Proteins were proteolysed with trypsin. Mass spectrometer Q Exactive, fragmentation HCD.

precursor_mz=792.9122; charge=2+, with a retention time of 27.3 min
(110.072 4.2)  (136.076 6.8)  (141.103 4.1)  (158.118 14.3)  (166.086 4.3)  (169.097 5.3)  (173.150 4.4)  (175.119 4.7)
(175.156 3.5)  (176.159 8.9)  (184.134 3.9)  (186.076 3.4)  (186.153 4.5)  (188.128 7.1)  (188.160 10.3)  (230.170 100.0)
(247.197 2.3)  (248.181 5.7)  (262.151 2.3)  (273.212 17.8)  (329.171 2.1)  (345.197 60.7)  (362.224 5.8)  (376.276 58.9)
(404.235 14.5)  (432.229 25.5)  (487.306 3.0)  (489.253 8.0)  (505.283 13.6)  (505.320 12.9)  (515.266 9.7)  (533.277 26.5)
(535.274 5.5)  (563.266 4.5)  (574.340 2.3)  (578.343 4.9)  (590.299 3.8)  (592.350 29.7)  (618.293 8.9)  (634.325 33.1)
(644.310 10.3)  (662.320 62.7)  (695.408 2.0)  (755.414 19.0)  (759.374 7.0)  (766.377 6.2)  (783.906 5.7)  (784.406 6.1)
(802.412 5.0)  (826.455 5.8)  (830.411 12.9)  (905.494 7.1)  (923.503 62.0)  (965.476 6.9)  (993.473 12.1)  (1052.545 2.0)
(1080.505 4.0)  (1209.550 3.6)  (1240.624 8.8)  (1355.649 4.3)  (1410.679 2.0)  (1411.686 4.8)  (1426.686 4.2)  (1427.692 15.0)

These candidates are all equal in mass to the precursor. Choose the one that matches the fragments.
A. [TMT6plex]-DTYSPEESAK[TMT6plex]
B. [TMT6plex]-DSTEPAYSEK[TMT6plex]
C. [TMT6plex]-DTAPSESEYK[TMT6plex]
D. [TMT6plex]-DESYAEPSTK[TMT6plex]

The answer is [TMT6plex]-DSTEPAYSEK[TMT6plex], option B. A count of matched b and y ions gives 4 for A, 17 for B, 6 for C and 4 for D.

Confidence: very high, 99%
Matched peaks: 376.276 (y1) | 505.320 (y2) | 592.350 (y3) | 755.414 (y4) | 826.455 (y5) | 923.503 (y6) | 1052.545 (y7) | 1240.624 (y9) | 345.197 (b1) | 432.229 (b2) | 533.277 (b3) | 662.320 (b4) | 759.374 (b5) | 830.411 (b6) | 993.473 (b7) | 1080.505 (b8) | 1209.550 (b9) | 487.306 (y2-H2O) | 574.340 (y3-H2O) | 905.494 (y6-H2O) | 515.266 (b3-H2O) | 644.310 (b4-H2O) | 404.235 (a2) | 505.283 (a3) | 634.325 (a4) | 802.412 (a6) | 965.476 (a7) | 783.906 (precursor-H2O 2+) | 141.103 (PA-CO internal) | 169.097 (PA internal) | 136.076 (imm(Y)) | 230.170 (tag ion) | 784.406 (precursor-H2O 2+ isotope)